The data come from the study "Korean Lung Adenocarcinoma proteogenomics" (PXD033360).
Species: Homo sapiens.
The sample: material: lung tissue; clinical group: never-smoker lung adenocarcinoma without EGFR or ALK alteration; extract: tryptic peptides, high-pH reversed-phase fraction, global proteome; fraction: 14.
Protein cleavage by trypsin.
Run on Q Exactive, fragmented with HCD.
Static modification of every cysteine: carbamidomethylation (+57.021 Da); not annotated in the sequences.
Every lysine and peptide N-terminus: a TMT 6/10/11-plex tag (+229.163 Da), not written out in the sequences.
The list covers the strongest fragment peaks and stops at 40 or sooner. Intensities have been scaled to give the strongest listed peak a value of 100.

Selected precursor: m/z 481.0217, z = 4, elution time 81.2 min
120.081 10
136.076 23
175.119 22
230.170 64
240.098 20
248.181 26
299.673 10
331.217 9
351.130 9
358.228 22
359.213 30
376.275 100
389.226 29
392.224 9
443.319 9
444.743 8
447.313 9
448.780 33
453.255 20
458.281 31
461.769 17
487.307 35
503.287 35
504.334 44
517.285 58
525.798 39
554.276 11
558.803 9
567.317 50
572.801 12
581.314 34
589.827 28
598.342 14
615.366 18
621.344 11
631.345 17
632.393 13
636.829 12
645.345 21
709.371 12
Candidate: EVYRQQQQQQK 0.99
Theoretical neutral mass: 1920.0583 Da | Mass error: -0.3 ppm | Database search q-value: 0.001 | Protein: Heterogeneous nuclear ribonucleoprotein D-like (HNRNPDL, O14979) | Residues: 312-322 | Taxon: Homo sapiens | Order not shown by the fragments: none
Matched peaks: Imm-Y (136.076); cleaved tag (230.170); a1+ (331.217); b1+ (359.213); y1+ (376.275); b4++ (389.226); b5-NH3++ (444.743); b5++ (453.255); b2+ (458.281); y2-NH3+ (487.307); y2+ (504.334); b6++ (517.285); b7-NH3++ (572.801); b7++ (581.314); y3-NH3+ (615.366); b3+ (621.344); y3+ (632.393); b8-NH3++ (636.829); b8++ (645.345); b9++ (709.371)